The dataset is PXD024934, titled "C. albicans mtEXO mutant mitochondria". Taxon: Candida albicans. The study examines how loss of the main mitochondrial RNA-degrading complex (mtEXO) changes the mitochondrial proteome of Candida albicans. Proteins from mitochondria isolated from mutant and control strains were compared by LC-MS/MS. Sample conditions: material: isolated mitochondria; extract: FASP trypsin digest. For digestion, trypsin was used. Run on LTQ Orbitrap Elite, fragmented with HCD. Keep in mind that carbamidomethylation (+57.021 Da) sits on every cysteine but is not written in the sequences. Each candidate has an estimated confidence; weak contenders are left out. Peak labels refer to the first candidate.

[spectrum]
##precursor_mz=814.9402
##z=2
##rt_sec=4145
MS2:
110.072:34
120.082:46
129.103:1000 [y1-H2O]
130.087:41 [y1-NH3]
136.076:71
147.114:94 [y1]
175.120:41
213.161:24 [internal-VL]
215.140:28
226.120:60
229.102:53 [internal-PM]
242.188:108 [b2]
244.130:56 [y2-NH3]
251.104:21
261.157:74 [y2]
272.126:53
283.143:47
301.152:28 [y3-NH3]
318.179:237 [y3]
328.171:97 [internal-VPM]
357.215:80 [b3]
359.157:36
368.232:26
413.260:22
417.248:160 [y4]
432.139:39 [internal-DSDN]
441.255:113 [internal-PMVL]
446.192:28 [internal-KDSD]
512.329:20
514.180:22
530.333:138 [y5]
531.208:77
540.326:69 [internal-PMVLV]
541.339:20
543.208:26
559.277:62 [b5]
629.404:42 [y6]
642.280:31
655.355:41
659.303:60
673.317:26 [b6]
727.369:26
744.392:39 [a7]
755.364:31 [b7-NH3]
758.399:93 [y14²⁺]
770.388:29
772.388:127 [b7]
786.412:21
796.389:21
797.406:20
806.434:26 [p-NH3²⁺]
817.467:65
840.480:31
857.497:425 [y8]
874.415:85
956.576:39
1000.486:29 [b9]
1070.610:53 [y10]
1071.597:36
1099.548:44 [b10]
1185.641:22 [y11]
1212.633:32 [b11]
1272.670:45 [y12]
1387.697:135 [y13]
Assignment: IKDSDNVPMVLVGNK
ID confidence: firm, 99%
Lower-ranked matches: none close
Modifications: none | Chemical formula: C70H121N19O23S | Theoretical neutral mass: 1627.8603 Da | Precursor mass error: +3.4 ppm | Intensity explained: 76% | Cleavages seen: 13 of 14 | Precursor neutral mass: 1627.866 Da | Residues the ladder does not order: P8-M9